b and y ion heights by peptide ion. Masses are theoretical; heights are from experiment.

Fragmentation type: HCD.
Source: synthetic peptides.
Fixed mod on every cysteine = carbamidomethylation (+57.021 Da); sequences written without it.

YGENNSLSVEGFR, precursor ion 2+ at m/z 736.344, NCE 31
(694.352, 100) (y6+); (508.251, 66) (y4+); (379.209, 51) (y3+)
(807.436, 50) (y7+); (894.468, 47) (y8+); (221.092, 34) (b2+)
(607.320, 34) (y5+); (1008.511, 28) (y9+); (1122.554, 26) (y10+)
(175.119, 16) (y1+); (1308.618, 15) (y12+); (350.135, 14) (b3+)
(464.178, 9) (b4+); (1251.596, 6) (y11+); (322.187, 5) (y2+)
(578.221, 4) (b5+); (665.253, 3) (b6+); (865.369, 1) (b8+)

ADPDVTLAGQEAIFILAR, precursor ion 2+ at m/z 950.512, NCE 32
(1117.636, 100) (y10+); (1188.674, 86) (y11+); (1402.805, 51) (y13+)
(1301.758, 40) (y12+); (619.393, 20) (y5+); (1060.615, 20) (y9+)
(175.119, 17) (y1+); (359.240, 17) (y3+); (498.219, 15) (b5+)
(783.388, 15) (b8+); (803.514, 15) (y7+); (932.556, 15) (y8+)
(599.267, 14) (b6+); (712.351, 11) (b7+); (472.324, 8) (y4+)
(246.156, 7) (y2+); (732.477, 7) (y6+); (399.151, 6) (b4+)
(1501.874, 6) (y14+)

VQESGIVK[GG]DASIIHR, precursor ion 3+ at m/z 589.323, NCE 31
(769.918, 100) (y13++); (811.442, 79) (y7+); (228.134, 69) (b2+)
(576.828, 50) (y9++); (705.397, 47) (y12++); (1053.580, 47) (y8+)
(696.415, 44) (y6+); (625.378, 43) (y5+); (425.262, 42) (y3+)
(527.294, 37) (y8++); (312.178, 34) (y2+); (175.119, 25) (y1+)
(661.881, 25) (y11++); (1152.648, 25) (y9+); (538.346, 19) (y4+)
(833.947, 15) (y14++); (357.177, 10) (b3+); (614.314, 9) (b6+)
(633.370, 9) (y10++); (713.383, 8) (b7+); (348.711, 5) (y6++)
(406.225, 3) (y7++); (269.677, 2) (y4++); (313.193, 2) (y5++)

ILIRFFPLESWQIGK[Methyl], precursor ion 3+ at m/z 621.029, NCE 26
(790.497, 100) (b6+); (861.446, 93) (y7+); (732.404, 88) (y6+)
(444.279, 67) (b7++); (817.956, 65) (y13++); (645.372, 40) (y5+)
(536.295, 35) (y9++); (1000.634, 32) (b8+); (874.498, 24) (y14++)
(459.293, 23) (y4+); (1071.583, 23) (y9+); (218.150, 22) (y2+)
(395.752, 22) (b6++); (974.531, 22) (y8+); (331.234, 21) (y3+)
(1129.677, 15) (b9+); (227.175, 13) (b2+); (366.706, 12) (y6++)
(1216.709, 11) (b10+); (565.342, 10) (b9++); (887.550, 8) (b7+)
(761.414, 5) (y12++); (608.858, 4) (b10++); (643.429, 4) (b5+)
(323.190, 3) (y5++); (500.821, 3) (b8++); (609.830, 3) (y10++)

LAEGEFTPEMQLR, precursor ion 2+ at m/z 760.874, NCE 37
(773.397, 100) (y6+); (1021.514, 43) (y8+); (874.445, 34) (y7+)
(185.128, 27) (b2+); (1207.578, 26) (y10+); (547.302, 20) (y4+)
(175.119, 14) (y1+); (1336.620, 9) (y11+); (1150.556, 7) (y9+)
(387.202, 5) (y6++); (676.345, 5) (y5+); (288.203, 4) (y2+)
(416.262, 4) (y3+); (314.171, 3) (b3+); (371.193, 3) (b4+)
(500.235, 2) (b5+); (1407.657, 2) (y12+)

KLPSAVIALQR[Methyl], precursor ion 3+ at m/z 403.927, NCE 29
(501.314, 100) (y4+); (430.277, 48) (y3+); (596.377, 45) (b6+)
(614.398, 42) (y5+); (497.308, 26) (b5+); (317.193, 24) (y2+)
(189.135, 17) (y1+); (709.461, 10) (b7+); (307.703, 3) (y5++)
(780.498, 3) (b8+); (215.642, 2) (y3++); (242.186, 1) (b2+)

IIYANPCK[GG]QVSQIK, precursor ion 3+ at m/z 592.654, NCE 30
(601.322, 100) (y9++); (775.393, 34) (y12++); (658.343, 28) (y10++)
(227.175, 23) (b2+); (1201.636, 23) (y9+); (475.287, 20) (y4+)
(702.414, 12) (y6+); (574.356, 9) (y5+); (147.113, 8) (y1+)
(260.197, 8) (y2+); (693.862, 7) (y11++); (552.795, 6) (y8++)
(831.935, 6) (y13++); (944.552, 6) (y7+); (1104.583, 5) (y8+)
(388.255, 3) (y3+); (390.239, 3) (b3+); (1315.679, 3) (y10+)
(351.711, 2) (y6++); (694.853, 2) (b11++); (461.276, 1) (b4+)

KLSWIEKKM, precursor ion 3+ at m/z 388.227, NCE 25
(517.789, 100) (y8++); (535.291, 68) (y4+); (461.247, 49) (y7++)
(515.298, 36) (b4+); (278.153, 30) (y2+); (406.248, 28) (y3+)
(648.375, 24) (y5+); (417.731, 16) (y6++); (507.311, 13) (b8++)
(150.058, 12) (y1+); (834.454, 11) (y6+); (921.486, 9) (y7+)
(324.691, 8) (y5++); (885.519, 8) (b7+); (258.152, 7) (b4++)
(628.382, 5) (b5+); (203.628, 4) (y3++); (757.424, 4) (b6+)
(242.186, 3) (b2+); (268.149, 3) (y4++); (329.218, 3) (b3+)
(443.263, 2) (b7++)

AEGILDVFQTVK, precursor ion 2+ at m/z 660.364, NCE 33
(258.108, 100) (b3+); (949.535, 73) (y8+); (201.087, 62) (b2+)
(836.451, 51) (y7+); (622.356, 32) (y5+); (721.424, 25) (y6+)
(1119.641, 23) (y10+); (347.229, 20) (y3+); (371.193, 17) (b4+)
(475.287, 15) (y4+); (147.113, 10) (y1+); (246.181, 5) (y2+)
(1062.619, 4) (y9+); (484.277, 1) (b5+); (599.304, 1) (b6+)

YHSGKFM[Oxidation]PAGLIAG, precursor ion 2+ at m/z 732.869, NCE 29
(603.292, 100) (b11++); (301.130, 75) (b2+); (659.834, 38) (b12++)
(546.750, 20) (b10++); (867.382, 17) (b7+); (695.353, 16) (b13++)
(1164.608, 16) (y12+); (1205.577, 15) (b11+); (651.337, 11) (y13++)
(388.162, 10) (b3+); (598.356, 10) (y7+); (260.160, 8) (y3+)
(518.239, 8) (b9++); (147.076, 6) (y2+); (1035.472, 4) (b9+)
(1092.493, 4) (b10+); (573.278, 3) (b5+); (720.346, 3) (b6+)
(1077.576, 2) (y11+); (745.391, 1) (y8+); (1318.661, 1) (b12+)

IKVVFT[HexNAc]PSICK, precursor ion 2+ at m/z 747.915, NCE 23
(242.186, 100) (b2+); (1253.645, 92) (y9+); (1154.576, 53) (y8+)
(341.255, 52) (b3+); (604.312, 46) (y5+); (1055.508, 45) (y7+)
(440.323, 33) (b4+); (587.392, 23) (b5+); (691.373, 15) (y10++)
(908.439, 12) (y6+); (307.143, 9) (y2+); (147.113, 4) (y1+)

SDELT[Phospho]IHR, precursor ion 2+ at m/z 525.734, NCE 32
(203.066, 100) (b2+); (312.178, 79) (y2+); (332.109, 75) (b3+)
(175.119, 46) (y1+); (425.262, 43) (y3+); (848.403, 12) (y6+)
(719.360, 10) (y5+); (606.276, 8) (y4+); (482.218, 5) (y7++)
(360.184, 4) (y5++); (445.193, 4) (b4+); (963.430, 2) (y7+)

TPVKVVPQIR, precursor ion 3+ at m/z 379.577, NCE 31
(513.314, 100) (y4+); (257.161, 28) (y4++); (416.262, 24) (y3+)
(711.451, 20) (y6+); (612.383, 14) (y5+); (288.203, 13) (y2+)
(175.119, 11) (y1+); (525.340, 11) (b5+); (839.546, 11) (y7+)
(199.108, 5) (b2+); (426.271, 5) (b4+); (298.176, 4) (b3+)
(420.277, 4) (y7++); (624.408, 3) (b6+); (469.811, 2) (y8++)
(518.337, 2) (y9++); (263.173, 1) (b5++); (356.229, 1) (y6++)
(938.615, 1) (y8+)